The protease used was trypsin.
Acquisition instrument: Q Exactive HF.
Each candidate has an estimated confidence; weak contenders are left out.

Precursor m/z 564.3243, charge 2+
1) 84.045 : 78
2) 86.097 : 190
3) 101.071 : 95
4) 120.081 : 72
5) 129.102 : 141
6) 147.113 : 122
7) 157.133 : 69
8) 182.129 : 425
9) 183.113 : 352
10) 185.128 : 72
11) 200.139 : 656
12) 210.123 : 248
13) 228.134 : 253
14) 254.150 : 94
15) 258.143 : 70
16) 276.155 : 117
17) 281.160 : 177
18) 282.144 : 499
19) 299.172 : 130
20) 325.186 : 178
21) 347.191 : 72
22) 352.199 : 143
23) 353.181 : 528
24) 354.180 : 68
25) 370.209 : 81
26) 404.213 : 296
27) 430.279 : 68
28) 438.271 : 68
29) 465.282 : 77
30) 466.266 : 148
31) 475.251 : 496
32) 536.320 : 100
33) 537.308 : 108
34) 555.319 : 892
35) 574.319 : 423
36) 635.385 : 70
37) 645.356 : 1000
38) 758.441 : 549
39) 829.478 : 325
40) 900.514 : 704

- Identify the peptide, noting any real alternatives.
  QVAALAVAGAEK (secure)

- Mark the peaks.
  E-H2O immonium at 84.045 | L/I immonium at 86.097 | a1+ at 101.071 | y1-H2O+ at 129.102 | y1+ at 147.113 | internal-AL-CO at 157.133 | internal-AL at 185.128 | a2+ at 200.139 | b2-H2O+ at 210.123 | b2+ at 228.134 | y2-H2O+ at 258.143 | y2+ at 276.155 | b3-H2O+ at 281.160 | b3-NH3+ at 282.144 | b3+ at 299.172 | y3+ at 347.191 | b4-H2O+ at 352.199 | b4-NH3+ at 353.181 | b4+ at 370.209 | y4+ at 404.213 | b5-H2O+ at 465.282 | b5-NH3+ at 466.266 | y5+ at 475.251 | b6-H2O+ at 536.320 | b6-NH3+ at 537.308 | p-H2O++ at 555.319 | y6+ at 574.319 | b7-H2O+ at 635.385 | y7+ at 645.356 | y8+ at 758.441 | y9+ at 829.478 | y10+ at 900.514

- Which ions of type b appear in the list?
  b2, b3 and b4.

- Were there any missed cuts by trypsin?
  Count: 0.